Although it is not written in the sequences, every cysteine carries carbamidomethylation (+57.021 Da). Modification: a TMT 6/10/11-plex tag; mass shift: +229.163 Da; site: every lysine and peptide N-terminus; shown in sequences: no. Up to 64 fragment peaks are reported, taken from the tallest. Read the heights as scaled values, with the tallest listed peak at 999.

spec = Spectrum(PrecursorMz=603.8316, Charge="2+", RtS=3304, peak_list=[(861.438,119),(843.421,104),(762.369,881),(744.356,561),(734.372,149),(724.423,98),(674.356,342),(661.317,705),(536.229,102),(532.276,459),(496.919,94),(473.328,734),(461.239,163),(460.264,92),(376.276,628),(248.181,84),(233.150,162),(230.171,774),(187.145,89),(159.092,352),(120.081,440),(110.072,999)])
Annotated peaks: 233.150 y2 +TL; 461.239 b2 +CA; 532.276 b3 +A; 661.317 b4 +E; 762.369 b5 +T; 861.438 b6 +V; 744.356 b5-H2O; 843.421 b6-H2O; 734.372 a5; 230.171 whole tag
Top candidate: CAAETVITL
Estimated probability: 99%
Other contenders: none in contention
Elemental formula: C49[13C]4H92N11[15N]O17S
Mass error: -3.5 ppm
Matched intensity: 50%
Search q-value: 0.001
Neutral mass: 1205.649 Da
Order not shown by the fragments: C1-A2, T8-L9

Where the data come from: The specimen is from Danio rerio. Tissue homogenized in urea/thiourea/CHAPS/TEAB; TCEP reduction, iodoacetamide alkylation, overnight trypsin digestion; TMT-6plex labelling and pooling; nanoLC gradient 5–95% acetonitrile, data-dependent acquisition on Q Exactive. Conditions of this sample: material: liver; time: 21 days exposure. Proteins were proteolysed with trypsin. Instrument: Q Exactive.